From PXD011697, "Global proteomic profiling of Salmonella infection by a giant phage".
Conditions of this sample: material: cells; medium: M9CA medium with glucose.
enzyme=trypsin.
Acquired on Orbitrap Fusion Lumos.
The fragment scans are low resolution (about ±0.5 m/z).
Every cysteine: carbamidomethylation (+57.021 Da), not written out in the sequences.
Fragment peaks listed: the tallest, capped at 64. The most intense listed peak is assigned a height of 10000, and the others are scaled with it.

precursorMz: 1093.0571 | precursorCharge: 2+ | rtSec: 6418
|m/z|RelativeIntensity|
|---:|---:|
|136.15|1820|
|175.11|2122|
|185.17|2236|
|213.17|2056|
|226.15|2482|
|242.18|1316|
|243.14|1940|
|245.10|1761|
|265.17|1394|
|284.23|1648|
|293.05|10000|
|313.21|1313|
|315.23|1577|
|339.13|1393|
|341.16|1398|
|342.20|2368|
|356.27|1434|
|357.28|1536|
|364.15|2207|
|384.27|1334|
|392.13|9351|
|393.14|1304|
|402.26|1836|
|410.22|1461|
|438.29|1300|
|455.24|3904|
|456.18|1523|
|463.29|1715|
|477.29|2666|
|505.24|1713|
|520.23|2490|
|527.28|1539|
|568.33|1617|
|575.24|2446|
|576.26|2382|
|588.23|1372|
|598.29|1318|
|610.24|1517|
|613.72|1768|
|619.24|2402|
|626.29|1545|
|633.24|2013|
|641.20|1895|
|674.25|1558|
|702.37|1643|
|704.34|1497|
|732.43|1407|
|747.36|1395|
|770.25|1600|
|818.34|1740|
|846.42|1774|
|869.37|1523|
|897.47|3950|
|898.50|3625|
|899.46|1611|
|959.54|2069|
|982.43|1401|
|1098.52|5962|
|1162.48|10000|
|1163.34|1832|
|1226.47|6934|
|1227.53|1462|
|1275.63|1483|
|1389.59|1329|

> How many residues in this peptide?
19 residues.

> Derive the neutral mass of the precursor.
It is 2184.100 Da, since (m/z − 1.00728) × 2 gives that value.

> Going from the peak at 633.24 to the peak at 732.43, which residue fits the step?
The separation is 99.19, consistent with valine (V) at residue mass 99.07.

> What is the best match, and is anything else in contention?
YEVIAGVNIPM(+15.99)LVETFM(+15.99)AR
Estimated confidence: 99%

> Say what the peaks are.
175.11  y1
265.17  a2
293.05  b2
364.15  a3
392.13  b3
393.14  y3
477.29  a4
505.24  b4
576.26  b5
613.72  y10²⁺
633.24  b6
641.20  y5
704.34  a7
732.43  b7
770.25  y6
818.34  a8
846.42  b8
869.37  y7
897.47  y16²⁺
959.54  b9
982.43  y8
1226.47  y10
1227.53  y10 13C